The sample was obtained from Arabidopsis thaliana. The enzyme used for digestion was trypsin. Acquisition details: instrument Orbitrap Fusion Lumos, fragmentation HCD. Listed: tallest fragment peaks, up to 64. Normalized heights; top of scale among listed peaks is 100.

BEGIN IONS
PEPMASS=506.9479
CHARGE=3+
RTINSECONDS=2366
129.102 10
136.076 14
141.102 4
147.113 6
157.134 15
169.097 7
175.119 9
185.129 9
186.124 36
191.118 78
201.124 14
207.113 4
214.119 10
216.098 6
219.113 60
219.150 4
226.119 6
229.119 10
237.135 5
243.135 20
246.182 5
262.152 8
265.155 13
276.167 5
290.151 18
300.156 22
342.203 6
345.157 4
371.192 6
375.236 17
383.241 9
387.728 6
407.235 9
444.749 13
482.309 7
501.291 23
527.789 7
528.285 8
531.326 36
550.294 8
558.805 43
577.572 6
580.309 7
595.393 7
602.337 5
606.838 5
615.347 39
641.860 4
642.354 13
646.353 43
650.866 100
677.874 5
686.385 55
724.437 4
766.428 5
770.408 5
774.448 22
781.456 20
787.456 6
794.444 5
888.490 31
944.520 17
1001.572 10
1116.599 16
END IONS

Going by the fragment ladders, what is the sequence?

A neutral mass of 1517.822 Da follows from the precursor at m/z 506.9479 with charge 3+.

y fragments, read from the C-terminus, starting with one water and one proton (19.018):
y1 175.119: +156.101 = R
y2 262.152: +87.033 = S
y3 375.236: +113.084 = L/I
y? 531.326: +156.090 = a gap consistent with R, or G + V
y? 646.353: +115.027 = D
y? 774.448: +128.095 = K
y? 888.490: +114.042 = N
y? 1001.572: +113.082 = L/I
y? 1116.599: +115.027 = D
What remains between the final y ion and the whole peptide (MH+)? 402.23 = a gap (residues unknown)

Beginning at a proton (1.007), read the b ions from the N-terminus:
b2 219.113: +218.106 = a gap consistent with A + F
b3 290.151: +71.038 = A

Given the precursor mass, the b ion at 290.151 and the y ion at 1116.599 break bonds that are 113.09 apart: L/I

Sequence with mass gaps: <gap 218.106>ALDLNKD<gap 156.090>LSR. L = Leu or Ile.

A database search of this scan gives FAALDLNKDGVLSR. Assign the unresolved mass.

218.106: FA, 218.106 by calculation
156.090: GV, 156.090 by calculation
Its calculated mass is 1517.820 Da, and the precursor gives 1517.822.

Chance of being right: 99%
Matched peaks:
157.134 → internal-AL-CO
175.119 → y1
185.129 → internal-AL
191.118 → a2
201.124 → internal-LS
219.113 → b2
229.119 → internal-LD
262.152 → y2
290.151 → b3
300.156 → internal-ALD
342.203 → internal-LDL
371.192 → internal-AALD
375.236 → y3
387.728 → y7^2
444.749 → y8^2
501.291 → y9^2
531.326 → y5
550.294 → y10-NH3^2
558.805 → y10^2
606.838 → y11-NH3^2
615.347 → y11^2
641.860 → y12-H2O^2
642.354 → y12-NH3^2
646.353 → y6
650.866 → y12^2
677.874 → y13-NH3^2
686.385 → y13^2
774.448 → y7
888.490 → y8
1001.572 → y9
1116.599 → y10
Likely co-fragmented peptide: NVFSQYGEIVHVK, 3+, precursor 507.27. Ions: y1 147.113, b2 214.119, y2 246.182, y3 383.241, y4 482.309, y5 595.393, y6 724.437, y7 781.456, y8 944.520